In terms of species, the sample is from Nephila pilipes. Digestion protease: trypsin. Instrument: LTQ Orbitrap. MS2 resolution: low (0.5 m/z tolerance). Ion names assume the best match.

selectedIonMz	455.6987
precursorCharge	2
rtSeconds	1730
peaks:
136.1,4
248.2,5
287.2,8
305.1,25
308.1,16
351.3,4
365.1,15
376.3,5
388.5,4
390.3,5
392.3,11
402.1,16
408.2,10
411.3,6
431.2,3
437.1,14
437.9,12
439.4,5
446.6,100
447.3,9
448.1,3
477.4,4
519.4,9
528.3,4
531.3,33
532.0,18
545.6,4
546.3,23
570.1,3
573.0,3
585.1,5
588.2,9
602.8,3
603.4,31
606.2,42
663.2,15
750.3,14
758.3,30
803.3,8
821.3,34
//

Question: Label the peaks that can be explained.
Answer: y3 248.2 | y4 305.1 | y5 392.3 | y7 546.3 | y8 603.4 | b3 308.1 | b4 365.1 | b6 519.4 | b7 606.2 | b8 663.2 | b9 750.3 | b10 821.3 | y4-H2O 287.2 | y6-H2O 431.2 | y7-H2O 528.3 | y8-H2O 585.1 | b7-H2O 588.2 | b10-H2O 803.3 | p-H2O++ 446.6 | immonium Y 136.1

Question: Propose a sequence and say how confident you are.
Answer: SGYGPGSGSAA
Confidence: 0.99